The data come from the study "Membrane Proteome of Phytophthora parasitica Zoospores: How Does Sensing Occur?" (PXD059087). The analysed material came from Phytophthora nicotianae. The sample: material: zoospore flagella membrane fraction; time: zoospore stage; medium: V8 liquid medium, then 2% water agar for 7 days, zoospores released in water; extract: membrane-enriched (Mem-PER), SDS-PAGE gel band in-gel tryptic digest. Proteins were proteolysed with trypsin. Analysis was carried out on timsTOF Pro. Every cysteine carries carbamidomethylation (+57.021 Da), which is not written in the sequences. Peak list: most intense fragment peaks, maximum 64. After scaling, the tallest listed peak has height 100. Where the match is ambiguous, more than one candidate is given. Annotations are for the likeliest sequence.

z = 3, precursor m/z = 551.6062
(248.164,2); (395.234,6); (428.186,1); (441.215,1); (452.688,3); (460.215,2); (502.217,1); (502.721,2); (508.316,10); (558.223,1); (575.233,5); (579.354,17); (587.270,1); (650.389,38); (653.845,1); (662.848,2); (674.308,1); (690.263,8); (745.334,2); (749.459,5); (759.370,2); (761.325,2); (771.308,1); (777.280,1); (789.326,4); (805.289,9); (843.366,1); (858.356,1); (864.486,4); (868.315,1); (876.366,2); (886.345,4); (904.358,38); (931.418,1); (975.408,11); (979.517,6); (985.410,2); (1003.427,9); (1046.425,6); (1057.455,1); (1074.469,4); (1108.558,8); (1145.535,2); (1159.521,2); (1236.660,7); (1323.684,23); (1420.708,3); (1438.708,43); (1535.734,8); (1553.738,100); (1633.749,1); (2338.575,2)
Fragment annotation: y2 at 248.164, y3 at 395.234, y4 at 508.316, y5 at 579.354, y6 at 650.389, y7 at 749.459, y8 at 864.486, y9 at 979.517, y10 at 1108.558, y11 at 1236.660, y12 at 1323.684, y13 at 1438.708, y14 at 1553.738, b6 at 674.308, b7 at 789.326, b8 at 904.358, b8^2 at 452.688, b9 at 1003.427, b9^2 at 502.217, b10 at 1074.469, y13-H2O at 1420.708, y14-H2O at 1535.734, b8-H2O at 886.345, b9-H2O at 985.410, b14-NH3^2 at 745.334, a8 at 876.366
Hits: {"VDDSKEDDVAALFTK": "99%"}
Modifications: none
Elemental formula: C71H113N17O28
Calculated monoisotopic mass: 1651.7941 Da
Error: +1.6 ppm
Observed mass: 1651.797 Da
Order taken from the database: T14-K15